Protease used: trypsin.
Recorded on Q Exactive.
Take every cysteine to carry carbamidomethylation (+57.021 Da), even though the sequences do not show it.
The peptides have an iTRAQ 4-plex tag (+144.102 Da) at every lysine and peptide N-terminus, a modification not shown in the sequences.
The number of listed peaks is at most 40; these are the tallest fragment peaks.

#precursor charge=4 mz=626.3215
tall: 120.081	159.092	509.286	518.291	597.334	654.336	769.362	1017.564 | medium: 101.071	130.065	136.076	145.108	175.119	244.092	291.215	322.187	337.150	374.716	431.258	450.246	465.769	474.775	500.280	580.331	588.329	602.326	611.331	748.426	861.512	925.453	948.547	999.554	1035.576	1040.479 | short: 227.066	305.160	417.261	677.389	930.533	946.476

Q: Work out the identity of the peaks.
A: 175.119: y1 +R | 322.187: y2 +F | 450.246: y3 +Q | 654.336: y5 +GF | 769.362: y6 +D | 925.453: y8 +GV | 1040.479: y9 +D | 677.389: b3 +MKE | 748.426: b4 +A | 374.716: b4++ | 861.512: b5 +L | 431.258: b5++ | 948.547: b6 +S | 474.775: b6++ | 1035.576: b7 +S | 518.291: b7++ | 611.331: b8++ +W | 305.160: y2-NH3 | 930.533: b6-H2O | 465.769: b6-H2O++ | 1017.564: b7-H2O | 509.286: b7-H2O++ | 602.326: b8-H2O++ | 244.092: int QD | 101.071: imm. Q | 120.081: imm. F | 159.092: imm. W | 145.108: intact tag

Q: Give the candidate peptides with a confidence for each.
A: MKEALSSWLQDGVDGFQFR [99%]